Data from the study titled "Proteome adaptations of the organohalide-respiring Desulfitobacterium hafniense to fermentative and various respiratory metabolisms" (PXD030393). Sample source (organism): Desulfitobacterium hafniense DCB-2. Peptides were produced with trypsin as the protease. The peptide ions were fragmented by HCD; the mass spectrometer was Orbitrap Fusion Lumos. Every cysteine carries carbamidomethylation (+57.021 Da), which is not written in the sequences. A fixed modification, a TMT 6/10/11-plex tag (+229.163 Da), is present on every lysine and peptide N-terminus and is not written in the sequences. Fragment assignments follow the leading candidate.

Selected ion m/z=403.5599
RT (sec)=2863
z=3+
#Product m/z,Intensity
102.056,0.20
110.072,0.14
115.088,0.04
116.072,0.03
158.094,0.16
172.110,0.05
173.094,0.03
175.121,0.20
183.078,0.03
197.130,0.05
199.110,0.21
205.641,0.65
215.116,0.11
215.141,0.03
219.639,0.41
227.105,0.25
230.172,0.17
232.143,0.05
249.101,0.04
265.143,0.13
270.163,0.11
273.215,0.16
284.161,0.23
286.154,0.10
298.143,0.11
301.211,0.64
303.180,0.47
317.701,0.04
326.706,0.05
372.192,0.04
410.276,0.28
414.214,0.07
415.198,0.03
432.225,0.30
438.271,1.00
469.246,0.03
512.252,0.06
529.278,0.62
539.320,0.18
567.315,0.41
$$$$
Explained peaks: 175.121: y(1); 232.143: y(2); 303.180: y(3); 432.225: y(4); 529.278: y(5); 265.143: y(5)²⁺; 301.211: b(1); 438.271: b(2); 219.639: b(2)²⁺; 567.315: b(3); 284.161: b(3)²⁺; 158.094: y(1)-NH3; 215.116: y(2)-NH3; 286.154: y(3)-NH3; 414.214: y(4)-H2O; 415.198: y(4)-NH3; 512.252: y(5)-NH3; 273.215: a(1); 410.276: a(2); 539.320: a(3); 199.110: PE-CO internal; 227.105: PE internal; 298.143: PEA internal; 102.056: Imm-E; 110.072: Imm-H; 230.172: tag ion
Peptide: AHEIPEAGR
Est. probability: 99%
Calculated monoisotopic mass: 1207.6512 Da | Precursor mass error: +5.5 ppm | Bonds covered: 8 of 8 | From protein: DNA gyrase subunit A (gyrA, B8FXX1) | Protein's organism: Desulfitobacterium hafniense | Precursor neutral mass: 1207.658 Da